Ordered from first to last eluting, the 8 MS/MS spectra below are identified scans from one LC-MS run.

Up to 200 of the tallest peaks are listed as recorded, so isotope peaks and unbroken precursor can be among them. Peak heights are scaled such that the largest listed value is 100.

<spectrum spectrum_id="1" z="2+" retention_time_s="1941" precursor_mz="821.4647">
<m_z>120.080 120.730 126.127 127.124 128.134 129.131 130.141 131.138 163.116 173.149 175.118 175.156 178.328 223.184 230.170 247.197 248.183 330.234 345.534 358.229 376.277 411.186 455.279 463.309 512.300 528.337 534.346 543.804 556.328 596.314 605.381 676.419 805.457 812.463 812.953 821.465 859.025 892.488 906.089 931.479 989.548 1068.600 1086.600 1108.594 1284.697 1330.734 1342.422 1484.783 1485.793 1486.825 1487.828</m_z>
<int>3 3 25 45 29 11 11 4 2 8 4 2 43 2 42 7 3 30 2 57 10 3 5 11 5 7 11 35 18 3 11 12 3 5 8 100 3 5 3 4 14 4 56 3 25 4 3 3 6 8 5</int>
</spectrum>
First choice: (tmt)-QPTPPSEAAASK(tmt), almost certain
Formula: C66[13C]8H122N16[15N]2O23; Theoretical neutral mass: 1640.9139 Da; Precursor error: +0.6 ppm; Organism: Homo sapiens
Fragment ions:
- 126.127: tag reporter
- 127.124: tag reporter
- 128.134: tag reporter
- 129.131: tag reporter
- 130.141: tag reporter
- 131.138: tag reporter
- 230.170: cleaved tag
- 330.234: a1
- 358.229: b1
- 376.277: y1
- 411.186: int PPSE
- 455.279: b2
- 463.309: y2
- 528.337: a3
- 534.346: y3
- 543.804: y9++
- 556.328: b3
- 605.381: y4
- 676.419: y5
- 805.457: y6
- 812.463: prec-H2O++
- 812.953: prec-NH3++
- 821.465: prec++
- 892.488: y7
- 989.548: y8
- 1068.600: y9-H2O
- 1086.600: y9
- 1108.594: b9
- 1284.697: y11

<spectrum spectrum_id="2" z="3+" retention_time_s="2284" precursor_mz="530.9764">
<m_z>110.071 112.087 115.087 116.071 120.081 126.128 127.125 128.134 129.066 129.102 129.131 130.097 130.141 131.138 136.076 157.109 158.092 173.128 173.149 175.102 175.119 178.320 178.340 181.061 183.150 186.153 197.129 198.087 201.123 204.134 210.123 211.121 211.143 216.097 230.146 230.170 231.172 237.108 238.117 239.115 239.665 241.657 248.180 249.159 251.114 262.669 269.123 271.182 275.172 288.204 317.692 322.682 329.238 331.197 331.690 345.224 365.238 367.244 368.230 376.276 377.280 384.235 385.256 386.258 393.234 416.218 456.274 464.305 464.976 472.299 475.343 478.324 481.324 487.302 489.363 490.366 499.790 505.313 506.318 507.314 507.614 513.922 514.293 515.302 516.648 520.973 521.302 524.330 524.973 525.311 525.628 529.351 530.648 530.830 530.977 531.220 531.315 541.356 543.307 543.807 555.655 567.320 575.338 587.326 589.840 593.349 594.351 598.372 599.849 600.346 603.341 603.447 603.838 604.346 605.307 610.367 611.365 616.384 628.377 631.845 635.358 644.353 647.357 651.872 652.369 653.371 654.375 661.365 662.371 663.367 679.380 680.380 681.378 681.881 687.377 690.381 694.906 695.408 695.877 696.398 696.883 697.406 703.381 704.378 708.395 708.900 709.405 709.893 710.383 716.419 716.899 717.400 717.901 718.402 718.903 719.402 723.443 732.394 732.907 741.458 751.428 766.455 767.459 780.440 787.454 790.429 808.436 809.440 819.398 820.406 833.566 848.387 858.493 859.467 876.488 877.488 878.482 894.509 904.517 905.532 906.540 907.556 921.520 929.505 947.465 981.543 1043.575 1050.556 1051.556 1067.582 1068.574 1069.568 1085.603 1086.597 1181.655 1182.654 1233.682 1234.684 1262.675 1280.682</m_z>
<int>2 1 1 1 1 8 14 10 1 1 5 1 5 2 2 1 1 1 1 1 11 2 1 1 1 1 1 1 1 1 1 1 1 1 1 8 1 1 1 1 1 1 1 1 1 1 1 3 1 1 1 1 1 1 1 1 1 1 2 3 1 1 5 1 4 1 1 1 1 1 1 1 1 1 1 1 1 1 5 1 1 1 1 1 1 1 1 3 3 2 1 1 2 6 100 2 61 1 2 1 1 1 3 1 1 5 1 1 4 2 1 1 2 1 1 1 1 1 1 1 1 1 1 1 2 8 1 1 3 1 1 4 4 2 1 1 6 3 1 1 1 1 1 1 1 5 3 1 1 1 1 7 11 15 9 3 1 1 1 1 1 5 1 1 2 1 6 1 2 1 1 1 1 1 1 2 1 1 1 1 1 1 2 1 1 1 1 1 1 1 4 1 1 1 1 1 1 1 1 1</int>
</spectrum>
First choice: (tmt)-YISSQIERPIR, almost certain
Formula: C68[13C]4H120N19[15N]O20; Theoretical neutral mass: 1589.9092 Da; Precursor error: -1.2 ppm; Organism: Homo sapiens
Fragment ions:
- 112.087: imm R-NH3
- 126.128: tag reporter
- 127.125: tag reporter
- 128.134: tag reporter
- 129.131: tag reporter
- 130.141: tag reporter
- 131.138: tag reporter
- 136.076: imm Y
- 157.109: y1-H2O
- 158.092: y1-NH3
- 173.128: int IS-CO
- 175.119: y1
- 183.150: int PI-CO
- 198.087: int SQ-H2O
- 201.123: int IS
- 211.143: int PI
- 216.097: int SQ
- 230.170: cleaved tag
- 231.172: cleaved tag isotope
- 262.669: y4-NH3++
- 271.182: y4++
- 288.204: y2
- 365.238: a1
- 367.244: y3-H2O
- 368.230: y3-NH3
- 385.256: y3
- 386.258: y3 isotope
- 393.234: b1
- 456.274: y7++
- 478.324: a2
- 499.790: y8++
- 506.318: b2
- 524.330: y4-NH3
- 524.973: prec-H2O+++
- 525.311: prec-H2O+++ isotope
- 530.977: prec+++
- 531.315: prec+++ isotope
- 541.356: y4
- 543.307: y9++
- 543.807: y9++ isotope
- 575.338: b3-H2O
- 593.349: b3
- 594.351: b3 isotope
- 599.849: y10++
- 600.346: y10++ isotope
- 603.838: b8++
- 652.369: b9++
- 653.371: y5-NH3
- 654.375: y5-NH3 isotope
- 662.371: b4-H2O
- 680.380: b4
- 708.900: b10++
- 709.405: b10++ isotope
- 766.455: y6-NH3
- 767.459: y6-NH3 isotope
- 780.440: a5
- 790.429: b5-H2O
- 808.436: b5
- 809.440: b5 isotope
- 894.509: y7-NH3
- 921.520: b6
- 981.543: y8-NH3
- 1068.574: y9-NH3
- 1069.568: y9-NH3 isotope
- 1085.603: y9
- 1086.597: y9 isotope
- 1181.655: y10-NH3
- 1182.654: y10-NH3 isotope

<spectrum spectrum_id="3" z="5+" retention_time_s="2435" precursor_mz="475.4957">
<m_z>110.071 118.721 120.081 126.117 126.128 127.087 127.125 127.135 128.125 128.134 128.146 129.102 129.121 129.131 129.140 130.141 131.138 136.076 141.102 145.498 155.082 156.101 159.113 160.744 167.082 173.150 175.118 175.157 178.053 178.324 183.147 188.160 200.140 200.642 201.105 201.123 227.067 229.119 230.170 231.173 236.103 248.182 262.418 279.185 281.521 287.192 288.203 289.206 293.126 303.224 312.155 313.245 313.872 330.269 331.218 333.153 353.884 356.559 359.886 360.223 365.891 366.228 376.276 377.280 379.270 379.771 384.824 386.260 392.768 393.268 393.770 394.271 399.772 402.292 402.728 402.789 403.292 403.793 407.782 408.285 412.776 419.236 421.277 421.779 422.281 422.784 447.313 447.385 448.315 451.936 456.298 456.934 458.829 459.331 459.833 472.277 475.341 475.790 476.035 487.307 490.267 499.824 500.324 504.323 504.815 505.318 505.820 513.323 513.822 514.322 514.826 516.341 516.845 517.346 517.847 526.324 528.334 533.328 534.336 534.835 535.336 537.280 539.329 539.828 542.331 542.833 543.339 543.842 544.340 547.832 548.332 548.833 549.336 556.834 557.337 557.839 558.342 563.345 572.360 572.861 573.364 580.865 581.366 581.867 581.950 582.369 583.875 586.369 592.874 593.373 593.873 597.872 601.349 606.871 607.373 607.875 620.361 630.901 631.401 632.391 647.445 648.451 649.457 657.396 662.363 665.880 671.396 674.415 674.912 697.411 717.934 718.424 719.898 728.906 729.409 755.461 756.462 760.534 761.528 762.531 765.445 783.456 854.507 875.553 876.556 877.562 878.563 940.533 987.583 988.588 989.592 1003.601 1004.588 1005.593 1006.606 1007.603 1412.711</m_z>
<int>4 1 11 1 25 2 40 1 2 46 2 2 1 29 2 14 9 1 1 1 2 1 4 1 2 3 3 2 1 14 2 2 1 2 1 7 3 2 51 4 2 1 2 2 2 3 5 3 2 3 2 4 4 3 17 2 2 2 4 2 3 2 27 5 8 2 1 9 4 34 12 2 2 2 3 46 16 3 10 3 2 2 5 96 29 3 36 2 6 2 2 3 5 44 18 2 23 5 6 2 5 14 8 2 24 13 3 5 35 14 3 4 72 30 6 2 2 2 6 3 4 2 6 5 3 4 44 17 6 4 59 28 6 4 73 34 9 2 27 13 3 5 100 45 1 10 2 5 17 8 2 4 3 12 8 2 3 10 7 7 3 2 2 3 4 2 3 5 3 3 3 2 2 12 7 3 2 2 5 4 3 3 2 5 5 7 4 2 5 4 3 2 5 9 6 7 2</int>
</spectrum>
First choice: (tmt)-TPK(tmt)GPSSVEDIK(tmt)AK(tmt), almost certain
Formula: C95[13C]16H189N21[15N]4O30; Theoretical neutral mass: 2372.4450 Da; Precursor error: -1.2 ppm; Organism: Homo sapiens
Fragment ions:
- 126.117: tag reporter
- 126.128: tag reporter
- 127.087: int GP-CO
- 127.125: tag reporter
- 127.135: tag reporter
- 128.125: tag reporter
- 128.134: tag reporter
- 129.131: tag reporter
- 129.140: tag reporter
- 130.141: tag reporter
- 131.138: tag reporter
- 155.082: int GP
- 201.123: int VE-CO
- 229.119: int VE
- 230.170: cleaved tag
- 231.173: cleaved tag isotope
- 303.224: a1
- 331.218: b1
- 376.276: y1
- 377.280: y1 isotope
- 393.268: b3++
- 393.770: b3++ isotope
- 394.271: b3++ 2nd isotope
- 402.789: y3++
- 403.292: y3++ isotope
- 403.793: y3++ 2nd isotope
- 412.776: b4-H2O++
- 421.779: b4++
- 422.281: b4++ isotope
- 422.784: b4++ 2nd isotope
- 447.313: y2
- 448.315: y2 isotope
- 459.331: y4++
- 459.833: y4++ isotope
- 504.815: b6-H2O++
- 505.318: b6-H2O++ isotope
- 505.820: b6-H2O++ 2nd isotope
- 513.822: b6++
- 514.322: b6++ isotope
- 514.826: b6++ 2nd isotope
- 516.845: y5++
- 517.346: y5++ isotope
- 517.847: y5++ 2nd isotope
- 548.332: b7-H2O++
- 548.833: b7-H2O++ isotope
- 549.336: b7-H2O++ 2nd isotope
- 557.337: b7++
- 557.839: b7++ isotope
- 558.342: b7++ 2nd isotope
- 572.360: y6-H2O++
- 572.861: y6-H2O++ isotope
- 573.364: y6-H2O++ 2nd isotope
- 581.366: y6++
- 581.867: y6++ isotope
- 582.369: y6++ 2nd isotope
- 597.872: b8-H2O++
- 606.871: b8++
- 607.373: b8++ isotope
- 607.875: b8++ 2nd isotope
- 630.901: y7++
- 631.401: y7++ isotope
- 671.396: b9++
- 674.415: y8++
- 674.912: y8++ isotope
- 717.934: y9++
- 719.898: b10-H2O++
- 728.906: b10++
- 729.409: b10++ isotope
- 783.456: int PK(tmt)GPSS

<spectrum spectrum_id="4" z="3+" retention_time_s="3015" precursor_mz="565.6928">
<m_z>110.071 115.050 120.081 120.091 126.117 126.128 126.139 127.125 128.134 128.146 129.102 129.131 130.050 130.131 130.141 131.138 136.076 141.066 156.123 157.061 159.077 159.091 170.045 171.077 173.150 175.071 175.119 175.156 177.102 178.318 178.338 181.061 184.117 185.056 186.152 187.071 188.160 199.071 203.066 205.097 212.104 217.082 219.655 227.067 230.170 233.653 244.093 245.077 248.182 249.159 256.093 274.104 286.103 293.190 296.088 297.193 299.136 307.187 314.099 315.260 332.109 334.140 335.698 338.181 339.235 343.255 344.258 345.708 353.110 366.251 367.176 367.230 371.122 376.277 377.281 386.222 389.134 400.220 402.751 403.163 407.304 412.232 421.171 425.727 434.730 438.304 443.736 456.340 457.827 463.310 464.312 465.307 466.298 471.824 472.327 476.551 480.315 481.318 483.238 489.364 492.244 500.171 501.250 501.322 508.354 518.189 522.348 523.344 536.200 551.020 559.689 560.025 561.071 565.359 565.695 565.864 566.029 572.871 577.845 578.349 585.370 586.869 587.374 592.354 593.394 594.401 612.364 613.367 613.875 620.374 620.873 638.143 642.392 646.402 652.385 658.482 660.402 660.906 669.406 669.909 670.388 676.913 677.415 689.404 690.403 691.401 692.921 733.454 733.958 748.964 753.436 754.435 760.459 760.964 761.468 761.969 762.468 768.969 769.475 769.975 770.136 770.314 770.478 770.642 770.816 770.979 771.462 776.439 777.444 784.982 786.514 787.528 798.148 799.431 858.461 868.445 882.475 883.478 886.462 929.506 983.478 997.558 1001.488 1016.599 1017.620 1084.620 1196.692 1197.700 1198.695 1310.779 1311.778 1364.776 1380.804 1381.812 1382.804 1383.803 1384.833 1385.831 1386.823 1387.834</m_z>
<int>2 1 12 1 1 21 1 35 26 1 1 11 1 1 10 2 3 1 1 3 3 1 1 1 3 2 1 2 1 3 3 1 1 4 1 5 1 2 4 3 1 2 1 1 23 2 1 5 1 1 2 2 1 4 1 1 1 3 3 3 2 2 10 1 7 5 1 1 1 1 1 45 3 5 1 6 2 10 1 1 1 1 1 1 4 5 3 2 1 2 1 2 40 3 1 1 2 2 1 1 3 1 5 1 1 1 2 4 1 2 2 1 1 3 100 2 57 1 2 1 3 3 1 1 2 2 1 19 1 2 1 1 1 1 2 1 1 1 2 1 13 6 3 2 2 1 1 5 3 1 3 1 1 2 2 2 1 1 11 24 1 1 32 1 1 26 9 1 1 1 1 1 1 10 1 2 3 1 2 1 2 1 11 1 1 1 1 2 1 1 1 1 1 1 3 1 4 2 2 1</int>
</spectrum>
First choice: (tmt)-ILK(tmt)ETEFK(tmt), highly likely
Formula: C71[13C]12H138N13[15N]3O20; Theoretical neutral mass: 1694.0587 Da; Precursor error: -1.3 ppm; Organism: Homo sapiens
Fragment ions:
- 120.081: imm F
- 126.117: tag reporter
- 126.128: tag reporter
- 127.125: tag reporter
- 128.134: tag reporter
- 129.131: tag reporter
- 130.131: tag reporter
- 130.141: tag reporter
- 131.138: tag reporter
- 230.170: cleaved tag
- 315.260: a1
- 343.255: b1
- 344.258: b1 isotope
- 376.277: y1
- 377.281: y1 isotope
- 407.304: b3++
- 456.340: b2
- 463.310: b4-NH3++
- 471.824: b4++
- 472.327: b4++ isotope
- 522.348: b5++
- 523.344: y2
- 559.689: prec-H2O+++
- 560.025: prec-H2O+++ isotope
- 565.695: prec+++
- 566.029: prec+++ isotope
- 586.869: b6++
- 587.374: b6++ isotope
- 620.374: y6++
- 620.873: y6++ isotope
- 652.385: y3
- 660.402: b7++
- 660.906: b7++ isotope
- 676.913: y7++
- 677.415: y7++ isotope
- 753.436: y4
- 754.435: y4 isotope
- 882.475: y5
- 883.478: y5 isotope

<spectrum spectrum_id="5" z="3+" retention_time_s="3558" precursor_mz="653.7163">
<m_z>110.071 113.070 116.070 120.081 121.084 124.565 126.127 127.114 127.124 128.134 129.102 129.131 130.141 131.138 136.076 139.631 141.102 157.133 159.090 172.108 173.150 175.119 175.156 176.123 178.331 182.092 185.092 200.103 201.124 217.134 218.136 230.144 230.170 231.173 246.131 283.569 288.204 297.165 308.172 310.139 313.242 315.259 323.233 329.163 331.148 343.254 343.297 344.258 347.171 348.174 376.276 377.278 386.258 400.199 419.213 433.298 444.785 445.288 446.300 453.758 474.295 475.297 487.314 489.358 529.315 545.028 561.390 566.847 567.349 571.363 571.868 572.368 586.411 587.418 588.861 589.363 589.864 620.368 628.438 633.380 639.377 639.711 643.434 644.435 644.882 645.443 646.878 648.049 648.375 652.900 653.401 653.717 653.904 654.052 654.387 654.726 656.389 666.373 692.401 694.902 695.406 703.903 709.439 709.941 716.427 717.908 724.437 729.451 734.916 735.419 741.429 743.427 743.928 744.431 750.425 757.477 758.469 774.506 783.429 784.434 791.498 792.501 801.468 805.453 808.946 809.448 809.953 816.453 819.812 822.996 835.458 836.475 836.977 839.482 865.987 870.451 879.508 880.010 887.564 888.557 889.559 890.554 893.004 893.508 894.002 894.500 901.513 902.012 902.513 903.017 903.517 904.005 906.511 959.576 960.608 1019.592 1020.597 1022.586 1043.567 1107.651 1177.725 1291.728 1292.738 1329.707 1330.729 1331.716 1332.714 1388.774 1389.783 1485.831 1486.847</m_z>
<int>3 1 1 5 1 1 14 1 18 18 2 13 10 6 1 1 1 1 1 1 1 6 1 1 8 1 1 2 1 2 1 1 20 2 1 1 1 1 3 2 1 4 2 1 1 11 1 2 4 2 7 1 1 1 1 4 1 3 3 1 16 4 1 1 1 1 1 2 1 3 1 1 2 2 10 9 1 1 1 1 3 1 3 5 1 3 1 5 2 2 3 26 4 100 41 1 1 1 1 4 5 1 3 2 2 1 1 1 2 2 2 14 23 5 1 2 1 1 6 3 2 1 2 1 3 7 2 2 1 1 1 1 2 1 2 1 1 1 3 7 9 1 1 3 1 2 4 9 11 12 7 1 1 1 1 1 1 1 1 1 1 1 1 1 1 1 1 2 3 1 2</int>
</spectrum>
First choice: (tmt)-LMPPDSTTIEK(tmt)LR, almost certain
Formula: C81[13C]8H153N19[15N]2O25S; Theoretical neutral mass: 1958.1276 Da; Precursor error: -0.3 ppm; Organism: Homo sapiens
Fragment ions:
- 126.127: tag reporter
- 127.124: tag reporter
- 128.134: tag reporter
- 129.131: tag reporter
- 130.141: tag reporter
- 131.138: tag reporter
- 175.119: y1
- 176.123: y1 isotope
- 230.170: cleaved tag
- 231.173: cleaved tag isotope
- 288.204: y2
- 310.139: int PPD
- 315.259: a1
- 323.233: y3++
- 343.254: b1
- 344.258: b1 isotope
- 446.300: a2
- 474.295: b2
- 475.297: b2 isotope
- 588.861: y8++
- 589.363: y8++ isotope
- 589.864: y8++ 2nd isotope
- 628.438: y3-NH3
- 648.049: prec-NH3+++
- 653.717: prec+++
- 694.902: y10++
- 695.406: y10++ isotope
- 734.916: y11-NH3++
- 735.419: y11-NH3++ isotope
- 743.427: y11++
- 743.928: y11++ isotope
- 744.431: y11++ 2nd isotope
- 757.477: y4-NH3
- 774.506: y4
- 783.429: b5
- 784.434: b5 isotope
- 808.946: y12++
- 836.475: b11++
- 870.451: b6
- 893.004: b12++
- 1291.728: y9
- 1292.738: y9 isotope
- 1388.774: y10
- 1485.831: y11

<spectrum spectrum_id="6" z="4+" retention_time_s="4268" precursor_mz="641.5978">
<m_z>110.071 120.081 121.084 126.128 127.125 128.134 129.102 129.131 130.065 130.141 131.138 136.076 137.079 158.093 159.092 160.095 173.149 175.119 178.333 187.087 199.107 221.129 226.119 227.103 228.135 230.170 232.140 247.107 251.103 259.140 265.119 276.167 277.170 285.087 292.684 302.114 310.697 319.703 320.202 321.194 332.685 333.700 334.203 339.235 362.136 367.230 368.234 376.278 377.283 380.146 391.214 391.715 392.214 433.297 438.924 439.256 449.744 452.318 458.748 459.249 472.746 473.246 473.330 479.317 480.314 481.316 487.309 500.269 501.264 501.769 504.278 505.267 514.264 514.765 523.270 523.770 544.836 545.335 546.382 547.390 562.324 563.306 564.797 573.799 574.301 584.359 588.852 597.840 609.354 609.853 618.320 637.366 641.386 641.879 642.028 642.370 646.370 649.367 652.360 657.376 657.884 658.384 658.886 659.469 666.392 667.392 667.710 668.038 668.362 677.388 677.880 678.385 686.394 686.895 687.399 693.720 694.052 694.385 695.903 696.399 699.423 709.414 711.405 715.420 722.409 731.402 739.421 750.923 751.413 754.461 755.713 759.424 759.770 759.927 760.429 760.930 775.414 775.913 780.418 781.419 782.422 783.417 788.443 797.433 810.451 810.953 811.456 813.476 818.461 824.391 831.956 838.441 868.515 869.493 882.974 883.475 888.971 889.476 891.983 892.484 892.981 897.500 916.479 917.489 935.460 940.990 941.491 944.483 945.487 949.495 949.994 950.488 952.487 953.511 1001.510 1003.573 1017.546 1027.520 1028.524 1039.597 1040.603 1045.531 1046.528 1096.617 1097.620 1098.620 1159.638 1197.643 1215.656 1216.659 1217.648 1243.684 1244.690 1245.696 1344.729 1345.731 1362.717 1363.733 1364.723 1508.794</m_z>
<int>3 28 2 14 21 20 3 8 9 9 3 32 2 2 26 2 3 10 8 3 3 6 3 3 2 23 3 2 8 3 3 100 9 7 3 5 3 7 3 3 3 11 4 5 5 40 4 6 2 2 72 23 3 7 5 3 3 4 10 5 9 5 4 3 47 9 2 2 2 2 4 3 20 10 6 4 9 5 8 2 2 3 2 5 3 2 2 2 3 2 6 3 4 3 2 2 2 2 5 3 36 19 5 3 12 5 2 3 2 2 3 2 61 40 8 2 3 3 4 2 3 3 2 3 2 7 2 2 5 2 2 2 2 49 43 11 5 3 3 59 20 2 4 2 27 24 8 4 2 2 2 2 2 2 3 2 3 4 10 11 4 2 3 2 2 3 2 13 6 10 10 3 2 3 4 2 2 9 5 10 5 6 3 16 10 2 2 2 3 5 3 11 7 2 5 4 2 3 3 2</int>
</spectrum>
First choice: (tmt)-HLWDYTFGPEK(tmt)LNIDTR, almost certain
Formula: C113[13C]8H181N27[15N]2O32; Theoretical neutral mass: 2562.3637 Da; Precursor error: -0.6 ppm; Organism: Homo sapiens
Fragment ions:
- 110.071: imm H
- 120.081: imm F
- 121.084: imm F isotope
- 126.128: tag reporter
- 127.125: tag reporter
- 128.134: tag reporter
- 129.131: tag reporter
- 130.141: tag reporter
- 131.138: tag reporter
- 136.076: imm Y
- 137.079: imm Y isotope
- 158.093: y1-NH3
- 159.092: imm W
- 160.095: imm W isotope
- 175.119: y1
- 199.107: int PE-CO
- 227.103: int PE
- 228.135: int LN
- 230.170: cleaved tag
- 247.107: int YT-H2O
- 259.140: y2-NH3
- 265.119: int YT
- 276.167: y2
- 277.170: y2 isotope
- 302.114: int WD
- 333.700: b3++
- 334.203: b3++ isotope
- 339.235: a1
- 362.136: int DYT-H2O
- 367.230: b1
- 368.234: b1 isotope
- 380.146: int DYT
- 391.214: b4++
- 391.715: b4++ isotope
- 392.214: b4++ 2nd isotope
- 438.924: y9+++
- 439.256: y9+++ isotope
- 452.318: a2
- 472.746: b5++
- 473.246: b5++ isotope
- 480.314: b2
- 481.316: b2 isotope
- 487.309: int EK(tmt)
- 504.278: y4
- 514.264: b6-H2O++
- 514.765: b6-H2O++ isotope
- 523.270: b6++
- 523.770: b6++ isotope
- 544.836: y7++
- 545.335: y7++ isotope
- 584.359: int PEK(tmt)
- 609.354: y8++
- 609.853: y8++ isotope
- 618.320: y5
- 641.386: int GPEK(tmt)
- 657.884: y9++
- 658.384: y9++ isotope
- 658.886: y9++ 2nd isotope
- 666.392: b3
- 667.392: b3 isotope
- 677.388: y10-H2O++
- 677.880: y10-NH3++
- 678.385: y10-NH3++ isotope
- 686.394: y10++
- 686.895: y10++ isotope
- 687.399: y10++ 2nd isotope
- 731.402: y6
- 750.923: y11-H2O++
- 751.413: y11-NH3++
- 759.927: y11++
- 760.429: y11++ isotope
- 760.930: y11++ 2nd isotope
- 781.419: b4
- 782.422: b4 isotope
- 810.451: y12++
- 810.953: y12++ isotope
- 811.456: y12++ 2nd isotope
- 882.974: y13-H2O++
- 883.475: y13-H2O++ isotope
- 891.983: y13++
- 892.484: y13++ isotope
- 892.981: y13++ 2nd isotope
- 940.990: y14-NH3++
- 941.491: y14-NH3++ isotope
- 944.483: b5
- 945.487: b5 isotope
- 949.495: y14++
- 949.994: y14++ isotope
- 950.488: y14++ 2nd isotope
- 1027.520: b6-H2O
- 1028.524: b6-H2O isotope
- 1045.531: b6
- 1046.528: b6 isotope

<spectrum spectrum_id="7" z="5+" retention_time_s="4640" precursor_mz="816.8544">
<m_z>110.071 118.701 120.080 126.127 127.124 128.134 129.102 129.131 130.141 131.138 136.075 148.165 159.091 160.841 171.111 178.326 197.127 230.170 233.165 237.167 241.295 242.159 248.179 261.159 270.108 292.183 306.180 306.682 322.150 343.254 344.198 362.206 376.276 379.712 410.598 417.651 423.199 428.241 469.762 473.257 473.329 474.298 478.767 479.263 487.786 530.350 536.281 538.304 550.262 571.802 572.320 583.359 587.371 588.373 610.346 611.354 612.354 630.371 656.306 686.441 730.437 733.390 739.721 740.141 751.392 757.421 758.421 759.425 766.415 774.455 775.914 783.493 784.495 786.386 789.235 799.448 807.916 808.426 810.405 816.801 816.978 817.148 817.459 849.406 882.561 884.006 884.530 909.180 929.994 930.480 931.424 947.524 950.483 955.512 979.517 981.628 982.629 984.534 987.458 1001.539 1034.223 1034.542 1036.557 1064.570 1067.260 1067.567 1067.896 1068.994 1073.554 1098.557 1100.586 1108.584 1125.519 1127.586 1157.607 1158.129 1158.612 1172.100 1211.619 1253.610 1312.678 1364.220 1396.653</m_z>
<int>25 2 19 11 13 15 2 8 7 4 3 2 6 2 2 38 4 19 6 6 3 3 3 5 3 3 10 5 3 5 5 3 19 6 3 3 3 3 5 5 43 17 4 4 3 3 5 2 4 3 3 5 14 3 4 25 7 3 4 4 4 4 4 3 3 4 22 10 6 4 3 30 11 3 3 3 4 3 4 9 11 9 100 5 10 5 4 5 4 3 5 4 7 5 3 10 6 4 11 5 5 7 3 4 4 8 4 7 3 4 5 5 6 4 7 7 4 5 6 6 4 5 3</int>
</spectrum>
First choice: (tmt)-IMHFPTWVDLK(tmt)GEDSVPDTVHHVVVPVNPK(tmt), almost certain
Formula: C180[13C]12H298N43[15N]3O49S; Theoretical neutral mass: 4079.2275 Da; Precursor error: +2.0 ppm; Organism: Homo sapiens
Fragment ions:
- 110.071: imm H
- 120.080: imm F
- 126.127: tag reporter
- 127.124: tag reporter
- 128.134: tag reporter
- 129.131: tag reporter
- 130.141: tag reporter
- 131.138: tag reporter
- 159.091: imm W
- 197.127: int VP
- 230.170: cleaved tag
- 237.167: y2++
- 306.180: b3++
- 306.682: b3++ isotope
- 343.254: b1
- 376.276: y1
- 379.712: b4++
- 428.241: b5++
- 469.762: b6-H2O++
- 473.329: y2
- 474.298: b2
- 478.767: b6++
- 550.262: int PDTVH
- 571.802: b7++
- 583.359: a3
- 587.371: y3
- 588.373: y3 isotope
- 611.354: b3
- 612.354: b3 isotope
- 686.441: y4
- 758.421: b4
- 759.425: b4 isotope
- 783.493: y5
- 784.495: y5 isotope
- 882.561: y6
- 884.006: y14++
- 981.628: y7
- 982.629: y7 isotope
- 1064.570: b14++
- 1157.607: b16++

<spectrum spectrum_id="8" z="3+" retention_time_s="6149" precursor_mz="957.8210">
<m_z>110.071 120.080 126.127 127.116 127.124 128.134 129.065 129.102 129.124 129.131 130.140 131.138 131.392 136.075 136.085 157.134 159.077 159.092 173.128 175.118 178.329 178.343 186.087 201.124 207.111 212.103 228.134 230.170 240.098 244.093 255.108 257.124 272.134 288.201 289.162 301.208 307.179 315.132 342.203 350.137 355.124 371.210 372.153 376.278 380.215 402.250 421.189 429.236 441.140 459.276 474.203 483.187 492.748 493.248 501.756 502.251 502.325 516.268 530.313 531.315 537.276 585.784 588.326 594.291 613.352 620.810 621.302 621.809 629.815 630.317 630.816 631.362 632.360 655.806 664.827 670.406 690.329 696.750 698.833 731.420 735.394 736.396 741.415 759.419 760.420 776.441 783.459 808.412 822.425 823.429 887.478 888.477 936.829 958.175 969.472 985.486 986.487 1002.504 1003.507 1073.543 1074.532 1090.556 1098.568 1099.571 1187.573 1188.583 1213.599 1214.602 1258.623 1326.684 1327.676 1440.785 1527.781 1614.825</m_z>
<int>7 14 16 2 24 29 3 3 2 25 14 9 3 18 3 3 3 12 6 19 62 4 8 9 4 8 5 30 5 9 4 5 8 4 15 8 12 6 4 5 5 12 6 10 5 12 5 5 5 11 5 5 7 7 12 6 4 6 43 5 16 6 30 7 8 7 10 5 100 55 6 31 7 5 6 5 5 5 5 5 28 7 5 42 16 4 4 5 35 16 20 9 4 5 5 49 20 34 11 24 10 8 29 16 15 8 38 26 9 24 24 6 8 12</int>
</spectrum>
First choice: (tmt)-ATGATQQDANASSLLDIYSFWLNR, almost certain
Formula: C124[13C]4H196N33[15N]O41; Theoretical neutral mass: 2870.4402 Da; Precursor error: +0.3 ppm; Organism: Homo sapiens
Fragment ions:
- 120.080: imm F
- 126.127: tag reporter
- 127.124: tag reporter
- 128.134: tag reporter
- 129.065: int GA
- 129.131: tag reporter
- 130.140: tag reporter
- 131.138: tag reporter
- 136.075: imm Y
- 159.077: int TG
- 159.092: imm W
- 173.128: int SL-CO
- 175.118: y1
- 186.087: int AN
- 201.124: int SL
- 228.134: int LN
- 230.170: cleaved tag
- 244.093: int QD
- 257.124: int QQ
- 272.134: y2-NH3
- 289.162: y2
- 301.208: b1
- 315.132: int QDA
- 342.203: int LLD
- 372.153: int QQD
- 402.250: b2
- 421.189: int SFW
- 429.236: int SLLD
- 459.276: b3
- 530.313: b4
- 531.315: b4 isotope
- 588.326: y4
- 613.352: b5-H2O
- 631.362: b5
- 632.360: b5 isotope
- 731.420: a6
- 735.394: y5
- 736.396: y5 isotope
- 741.415: b6-H2O
- 759.419: b6
- 760.420: b6 isotope
- 822.425: y6
- 823.429: y6 isotope
- 887.478: b7
- 888.477: b7 isotope
- 985.486: y7
- 986.487: y7 isotope
- 1002.504: b8
- 1003.507: b8 isotope
- 1073.543: b9
- 1098.568: y8
- 1099.571: y8 isotope
- 1213.599: y9
- 1214.602: y9 isotope
- 1258.623: b11
- 1326.684: y10

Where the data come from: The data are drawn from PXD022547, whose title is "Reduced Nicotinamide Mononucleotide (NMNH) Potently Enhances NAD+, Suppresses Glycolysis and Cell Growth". Origin (species): Homo sapiens. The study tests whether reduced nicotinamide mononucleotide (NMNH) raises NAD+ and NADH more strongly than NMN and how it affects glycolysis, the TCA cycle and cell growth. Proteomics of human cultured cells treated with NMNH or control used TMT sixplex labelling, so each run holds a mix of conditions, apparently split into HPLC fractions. Recorded for this sample: material: cultured cells. Digest: trypsin. Peptides were fragmented with HCD and the spectra were recorded on Orbitrap Fusion Lumos.